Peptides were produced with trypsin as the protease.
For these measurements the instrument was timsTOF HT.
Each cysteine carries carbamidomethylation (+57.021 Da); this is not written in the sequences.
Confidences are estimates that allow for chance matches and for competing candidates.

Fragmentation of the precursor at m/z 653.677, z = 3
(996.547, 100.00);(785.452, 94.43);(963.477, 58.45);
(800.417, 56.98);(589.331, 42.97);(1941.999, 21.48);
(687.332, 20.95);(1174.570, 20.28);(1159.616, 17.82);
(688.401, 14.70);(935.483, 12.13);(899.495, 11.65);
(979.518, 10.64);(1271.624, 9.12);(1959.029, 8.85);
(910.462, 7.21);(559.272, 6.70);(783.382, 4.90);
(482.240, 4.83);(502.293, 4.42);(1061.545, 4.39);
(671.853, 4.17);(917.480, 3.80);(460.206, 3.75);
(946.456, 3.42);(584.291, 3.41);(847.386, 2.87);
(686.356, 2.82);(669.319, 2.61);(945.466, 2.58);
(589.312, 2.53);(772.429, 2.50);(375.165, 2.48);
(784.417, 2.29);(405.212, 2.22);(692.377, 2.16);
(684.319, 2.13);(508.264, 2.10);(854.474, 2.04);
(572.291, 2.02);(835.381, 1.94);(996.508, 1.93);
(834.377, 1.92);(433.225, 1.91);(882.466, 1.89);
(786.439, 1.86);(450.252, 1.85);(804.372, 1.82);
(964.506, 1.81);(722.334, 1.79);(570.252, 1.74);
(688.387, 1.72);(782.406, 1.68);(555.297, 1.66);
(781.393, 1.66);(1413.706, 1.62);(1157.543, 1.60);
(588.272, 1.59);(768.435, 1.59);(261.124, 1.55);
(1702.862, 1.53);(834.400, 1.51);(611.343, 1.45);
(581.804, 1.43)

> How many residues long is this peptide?
17 residues.

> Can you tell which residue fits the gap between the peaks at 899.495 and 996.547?
The match is proline (P): gap 97.052, residue mass 97.053.

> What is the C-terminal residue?
That is arginine (R).

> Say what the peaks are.
502.29 y(4)+; 589.33 y(5)+; 688.40 y(6)+; 785.45 y(7)+; 899.50 y(8)+; 450.25 y(8)++; 996.55 y(9)+; 1159.62 y(10)+; 460.21 b(4)+; 559.27 b(5)+; 687.33 b(6)+; 800.42 b(7)+; 963.48 b(8)+; 482.24 b(8)++; 1174.57 b(10)+; 1271.62 b(11)+; 768.44 y(7)-NH3+; 882.47 y(8)-NH3+; 979.52 y(9)-NH3+; 692.38 y(12)-NH3++; 669.32 b(6)-H2O+; 782.41 b(7)-H2O+; 783.38 b(7)-NH3+; 945.47 b(8)-H2O+; 946.46 b(8)-NH3+; 1157.54 b(10)-NH3+; 935.48 a(8)+; 1959.03 prec+; 261.12 int(YP); 375.17 int(YPN); 405.21 int(QLY); 611.34 int(PVSDVL)

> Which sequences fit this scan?
SKDEVQLYPNPVSDVLR, 0.99

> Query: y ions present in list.
y4, y5, y6, y7, y8, y9 and y10.